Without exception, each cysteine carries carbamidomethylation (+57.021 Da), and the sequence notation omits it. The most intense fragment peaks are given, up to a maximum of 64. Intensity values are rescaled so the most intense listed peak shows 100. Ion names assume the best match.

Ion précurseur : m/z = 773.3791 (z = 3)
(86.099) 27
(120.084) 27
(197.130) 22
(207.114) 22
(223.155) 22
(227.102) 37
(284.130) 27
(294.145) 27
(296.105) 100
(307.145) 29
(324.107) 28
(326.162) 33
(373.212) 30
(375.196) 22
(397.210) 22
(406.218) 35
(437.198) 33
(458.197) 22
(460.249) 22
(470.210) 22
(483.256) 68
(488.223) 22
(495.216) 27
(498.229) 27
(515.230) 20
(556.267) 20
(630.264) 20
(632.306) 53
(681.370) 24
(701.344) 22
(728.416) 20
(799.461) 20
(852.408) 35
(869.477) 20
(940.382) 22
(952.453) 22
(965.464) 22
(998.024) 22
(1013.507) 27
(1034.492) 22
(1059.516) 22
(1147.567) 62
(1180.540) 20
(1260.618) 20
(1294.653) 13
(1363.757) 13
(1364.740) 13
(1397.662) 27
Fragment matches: L/I immonium (86.099), a2+ (296.105), y2+ (307.145), b2+ (324.107), y3+ (406.218), y8-H2O++ (458.197), y5+ (632.306), y17++ (998.024), y11+ (1260.618), y12+ (1397.662)
Proposed sequence: CYLEELLHILTDADPEVCK
Estimated confidence: 90%
Close rivals: none
Formula: C101H160N24O34S2 | Theoretical neutral mass: 2317.0970 Da | Share of listed intensity explained: 27% | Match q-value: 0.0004 | Order not fixed by the main ion series: C1-Y2, L3-L7, I9-D14, P15-E16, C18-K19

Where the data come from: Source organism: Homo sapiens. Sample conditions: material: induced pluripotent stem cells; strain: 32R1-P32. The protease here was trypsin. Instrument = TripleTOF 5600.